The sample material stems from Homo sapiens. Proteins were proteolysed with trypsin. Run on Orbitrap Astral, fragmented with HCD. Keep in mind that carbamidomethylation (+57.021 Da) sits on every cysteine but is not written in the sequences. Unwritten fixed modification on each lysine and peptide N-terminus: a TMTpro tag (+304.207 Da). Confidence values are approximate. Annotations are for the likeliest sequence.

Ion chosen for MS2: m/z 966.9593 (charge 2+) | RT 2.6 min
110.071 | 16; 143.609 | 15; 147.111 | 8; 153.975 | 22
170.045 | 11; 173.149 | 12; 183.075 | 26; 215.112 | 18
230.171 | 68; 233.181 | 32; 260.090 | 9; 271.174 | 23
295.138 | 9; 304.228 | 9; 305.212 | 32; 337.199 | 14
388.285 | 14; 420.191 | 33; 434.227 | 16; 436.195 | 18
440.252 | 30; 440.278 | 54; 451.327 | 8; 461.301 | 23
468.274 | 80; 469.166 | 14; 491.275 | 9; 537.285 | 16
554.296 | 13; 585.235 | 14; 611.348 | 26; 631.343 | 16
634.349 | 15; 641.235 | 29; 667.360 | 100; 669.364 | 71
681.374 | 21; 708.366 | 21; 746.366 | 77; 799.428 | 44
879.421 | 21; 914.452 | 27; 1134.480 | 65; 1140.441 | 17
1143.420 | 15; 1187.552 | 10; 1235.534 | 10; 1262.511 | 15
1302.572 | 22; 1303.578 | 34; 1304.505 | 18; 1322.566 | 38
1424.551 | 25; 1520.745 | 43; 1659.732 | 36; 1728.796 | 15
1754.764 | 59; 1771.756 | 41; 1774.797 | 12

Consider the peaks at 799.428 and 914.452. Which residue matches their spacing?
The gap equals 115.024 and corresponds to aspartate (D), which has a residue mass of 115.027.

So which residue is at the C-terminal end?
Lysine [K].

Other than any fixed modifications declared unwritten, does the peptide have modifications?
None.

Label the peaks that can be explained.
305.212 = intact tag; 440.278 = a1; 468.274 = b1; 611.348 = y2; 631.343 = b2; 746.366 = b3; 799.428 = y4; 914.452 = y5; 1134.480 = b7; 1187.552 = y8; 1235.534 = b8; 1302.572 = y9; 1303.578 = y9 iso1; 1322.566 = b9

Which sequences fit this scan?
YYDSGEDTSCK
Probability correct: 99%

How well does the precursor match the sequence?
The calculated m/z equals 966.9607; accordingly, the error equals -1.4 ppm.

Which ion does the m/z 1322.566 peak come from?
Peak m/z 1322.566 -> b9: the first 9 residues (YYDSGEDTS), charge 1+.

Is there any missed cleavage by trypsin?
There are none.